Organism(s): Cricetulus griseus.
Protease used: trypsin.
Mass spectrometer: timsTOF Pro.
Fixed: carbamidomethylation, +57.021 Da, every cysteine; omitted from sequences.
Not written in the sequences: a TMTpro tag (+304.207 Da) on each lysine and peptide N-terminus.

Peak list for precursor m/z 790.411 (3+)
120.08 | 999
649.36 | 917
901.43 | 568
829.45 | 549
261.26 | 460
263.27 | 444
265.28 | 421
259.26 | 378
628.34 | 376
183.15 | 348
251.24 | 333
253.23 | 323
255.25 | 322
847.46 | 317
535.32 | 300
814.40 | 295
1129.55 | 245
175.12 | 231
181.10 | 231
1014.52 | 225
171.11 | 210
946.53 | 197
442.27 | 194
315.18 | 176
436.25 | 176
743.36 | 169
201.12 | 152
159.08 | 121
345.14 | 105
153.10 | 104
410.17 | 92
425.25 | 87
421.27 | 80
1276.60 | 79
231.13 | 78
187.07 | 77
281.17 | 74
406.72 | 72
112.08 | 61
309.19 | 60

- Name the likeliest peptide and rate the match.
  1. MVNPTVFFDISADGEPLGR (confidence 0.99)

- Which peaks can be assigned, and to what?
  [(120.08, "imm(F)"), (171.11, "int(LG)"), (175.12, "y1"), (187.07, "int(AD)"), (201.12, "int(TV)"), (425.25, "y4-NH3"), (436.25, "b1"), (442.27, "y4"), (535.32, "b2"), (628.34, "y6"), (649.36, "b3"), (743.36, "y7"), (814.40, "y8"), (829.45, "b5-H2O"), (847.46, "b5"), (901.43, "y9"), (946.53, "b6"), (1014.52, "y10"), (1129.55, "y11"), (1276.60, "y12")]

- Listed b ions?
  b1, b2, b3, b5 and b6.

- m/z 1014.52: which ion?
  Peak at m/z 1014.52, assigned y10: the last 10 residues (ISADGEPLGR), charge 1+.